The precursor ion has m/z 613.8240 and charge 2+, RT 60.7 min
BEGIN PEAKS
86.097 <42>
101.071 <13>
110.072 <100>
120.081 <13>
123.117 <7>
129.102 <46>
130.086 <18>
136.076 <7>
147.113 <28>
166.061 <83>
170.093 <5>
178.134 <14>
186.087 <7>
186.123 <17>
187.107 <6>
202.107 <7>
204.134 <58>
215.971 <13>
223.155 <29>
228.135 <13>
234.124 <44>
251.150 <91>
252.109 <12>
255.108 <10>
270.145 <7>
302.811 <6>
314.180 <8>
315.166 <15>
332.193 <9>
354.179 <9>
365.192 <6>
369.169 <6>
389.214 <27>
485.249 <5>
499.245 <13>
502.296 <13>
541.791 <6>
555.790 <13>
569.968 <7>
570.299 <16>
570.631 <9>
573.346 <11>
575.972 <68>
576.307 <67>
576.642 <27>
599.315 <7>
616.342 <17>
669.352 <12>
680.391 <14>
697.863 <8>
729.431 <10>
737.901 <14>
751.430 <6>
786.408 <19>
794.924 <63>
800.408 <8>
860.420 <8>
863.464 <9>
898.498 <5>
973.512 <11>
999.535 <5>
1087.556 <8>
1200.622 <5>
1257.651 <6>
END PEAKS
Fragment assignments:
- 86.097: immonium L/I
- 120.081: immonium F
- 129.102: y1-H2O
- 130.086: y1-NH3
- 147.113: y1
- 751.430: y6
- 898.498: y7
- 999.535: y8
Best hit: [+26.0157]-NSTFSELFKK, probability 30%
Measured neutral mass: 1225.633 Da

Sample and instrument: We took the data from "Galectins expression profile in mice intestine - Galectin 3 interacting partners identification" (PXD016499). Origin (species): Mus musculus. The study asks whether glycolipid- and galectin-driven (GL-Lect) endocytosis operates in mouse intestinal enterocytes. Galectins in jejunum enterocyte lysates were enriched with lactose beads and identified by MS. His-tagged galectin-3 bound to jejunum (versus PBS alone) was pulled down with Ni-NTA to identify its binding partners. The protease used was trypsin. Spectra were acquired by HCD fragmentation.